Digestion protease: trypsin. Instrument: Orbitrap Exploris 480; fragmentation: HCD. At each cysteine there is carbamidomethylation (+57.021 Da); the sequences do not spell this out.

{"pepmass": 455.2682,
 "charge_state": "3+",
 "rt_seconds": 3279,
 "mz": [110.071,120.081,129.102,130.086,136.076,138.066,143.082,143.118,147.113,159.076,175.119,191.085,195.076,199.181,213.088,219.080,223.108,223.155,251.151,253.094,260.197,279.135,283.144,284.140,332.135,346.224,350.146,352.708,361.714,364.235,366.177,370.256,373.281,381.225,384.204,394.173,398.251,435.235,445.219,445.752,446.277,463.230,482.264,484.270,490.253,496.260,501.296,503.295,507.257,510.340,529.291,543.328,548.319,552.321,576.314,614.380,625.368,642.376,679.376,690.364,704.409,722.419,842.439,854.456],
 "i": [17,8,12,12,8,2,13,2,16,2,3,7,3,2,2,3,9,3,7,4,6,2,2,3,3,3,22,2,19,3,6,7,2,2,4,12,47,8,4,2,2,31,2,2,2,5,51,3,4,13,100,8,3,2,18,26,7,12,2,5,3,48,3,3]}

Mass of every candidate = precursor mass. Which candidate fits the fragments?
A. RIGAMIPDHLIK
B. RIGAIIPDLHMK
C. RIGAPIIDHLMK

The answer is A, RIGAMIPDHLIK. b and y ions matched in the spectrum: 12 for A, 2 for B and 2 for C.

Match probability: 99%
Fragment matches: H immonium 110.07 | y1-H2O 129.10 | y1-NH3 130.09 | y1 147.11 | internal-PD 213.09 | internal-HL-CO 223.16 | internal-HL 251.15 | internal-DH 253.09 | y2 260.20 | internal-PDH 350.15 | y6-H2O²⁺ 352.71 | y6²⁺ 361.71 | internal-HLI 364.24 | internal-DHL 366.18 | a4 370.26 | y3 373.28 | b4-NH3 381.23 | b4 398.25 | internal-IPDH 463.23 | b9²⁺ 496.26 | a5 501.30 | y4 510.34 | b5 529.29 | internal-PDHLI 576.31 | a6 614.38 | y5 625.37 | b6 642.38 | y6-H2O 704.41 | y6 722.42 | b8 854.46